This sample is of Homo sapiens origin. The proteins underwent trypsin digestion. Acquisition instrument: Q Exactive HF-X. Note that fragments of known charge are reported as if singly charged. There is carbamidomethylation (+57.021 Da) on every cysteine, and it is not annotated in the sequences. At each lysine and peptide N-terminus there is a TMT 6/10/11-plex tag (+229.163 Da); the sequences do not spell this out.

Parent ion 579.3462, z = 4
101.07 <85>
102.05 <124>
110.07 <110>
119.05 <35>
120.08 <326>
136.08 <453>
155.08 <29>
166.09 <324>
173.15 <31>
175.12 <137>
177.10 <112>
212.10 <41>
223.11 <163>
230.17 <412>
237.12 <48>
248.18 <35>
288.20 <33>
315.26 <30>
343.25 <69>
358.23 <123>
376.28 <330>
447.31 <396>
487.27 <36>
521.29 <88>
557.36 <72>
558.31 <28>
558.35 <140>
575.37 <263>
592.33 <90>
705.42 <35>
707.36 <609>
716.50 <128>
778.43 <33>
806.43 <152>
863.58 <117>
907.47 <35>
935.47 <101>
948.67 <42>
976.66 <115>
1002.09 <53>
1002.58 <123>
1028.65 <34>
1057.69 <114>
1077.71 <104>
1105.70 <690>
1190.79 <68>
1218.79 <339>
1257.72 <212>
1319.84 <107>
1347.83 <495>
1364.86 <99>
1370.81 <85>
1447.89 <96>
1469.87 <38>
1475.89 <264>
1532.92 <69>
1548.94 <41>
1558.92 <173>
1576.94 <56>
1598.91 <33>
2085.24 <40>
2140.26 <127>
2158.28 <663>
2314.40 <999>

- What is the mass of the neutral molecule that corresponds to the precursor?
  2313.356 Da. Working: subtract the proton mass 1.00728 from the m/z, then multiply by 4.

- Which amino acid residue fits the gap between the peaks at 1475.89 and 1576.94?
  With a residue mass of 101.05, threonine (T) matches the gap of 101.05.

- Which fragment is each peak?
  376.28 y1 +K | 447.31 y2 +A | 575.37 y3 +Q | 343.25 b1 +L | 863.58 b3 +YK | 976.66 b4 +L | 1105.70 b5 +E | 1218.79 b6 +L | 1347.83 b7 +E | 1475.89 b8 +Q | 1576.94 b9 +T | 557.36 y3-H2O | 558.35 y3-NH3 | 1558.92 b9-H2O | 315.26 a1 | 948.67 a4 | 1077.71 a5 | 1190.79 a6 | 1319.84 a7 | 1447.89 a8 | 1548.94 a9 | 101.07 imm Q | 102.05 imm E | 136.08 imm Y | 230.17 cleaved tag

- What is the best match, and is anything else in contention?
  LYKLELEQTYQAK, 99%